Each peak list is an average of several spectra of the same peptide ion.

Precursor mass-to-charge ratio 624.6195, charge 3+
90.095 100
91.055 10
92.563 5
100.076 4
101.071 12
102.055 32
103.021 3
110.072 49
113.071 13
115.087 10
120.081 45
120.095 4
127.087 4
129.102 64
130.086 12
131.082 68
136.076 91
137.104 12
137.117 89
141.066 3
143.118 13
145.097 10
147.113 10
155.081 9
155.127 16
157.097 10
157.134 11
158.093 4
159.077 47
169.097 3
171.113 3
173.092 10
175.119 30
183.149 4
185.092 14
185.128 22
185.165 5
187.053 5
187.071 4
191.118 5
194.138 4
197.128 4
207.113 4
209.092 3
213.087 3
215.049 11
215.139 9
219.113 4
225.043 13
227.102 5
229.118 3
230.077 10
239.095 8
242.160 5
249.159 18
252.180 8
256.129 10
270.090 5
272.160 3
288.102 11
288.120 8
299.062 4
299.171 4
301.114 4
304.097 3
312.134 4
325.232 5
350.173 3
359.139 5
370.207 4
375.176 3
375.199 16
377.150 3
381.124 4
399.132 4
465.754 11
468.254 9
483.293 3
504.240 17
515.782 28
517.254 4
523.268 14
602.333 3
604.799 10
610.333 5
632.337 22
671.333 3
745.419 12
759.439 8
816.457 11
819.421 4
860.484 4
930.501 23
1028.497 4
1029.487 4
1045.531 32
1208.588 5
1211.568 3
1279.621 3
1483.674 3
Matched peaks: 175.119 y1 +R, 375.199 y3 +AE, 504.240 y4 +E, 632.337 y5 +K, 745.419 y6 +L, 816.457 y7 +A, 930.501 y8 +N, 465.754 y8²⁺, 1045.531 y9 +N[Deamidated], 523.268 y9²⁺, 1208.588 y10 +Y, 604.799 y10²⁺, 1279.621 y11 +A, 159.077 b2 +SA, 288.120 b3 +E, 158.093 y1-NH3, 1028.497 y9-NH3, 141.066 b2-H2O, 131.082 a2, 299.171 NAL internal, 301.114 N[Deamidated]NA internal, 304.097 AEC internal, 377.150 CTTA internal, 102.055 Imm-E, 136.076 Imm-Y, 1029.487 y9-NH3 iso1
Putative IDs:
1. SAECTTAYN[Deamidated]NALKEAER (high, 99%)
Mods: deamidation on N9; Backbone bonds with an ion: 12 of 16; Protein: UPF0441 protein YgiB (ygiB, P0ADT2); Position in protein: 61-77; Species: Escherichia coli

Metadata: This sample is of Escherichia coli origin. MS2 fragmentation method: HCD.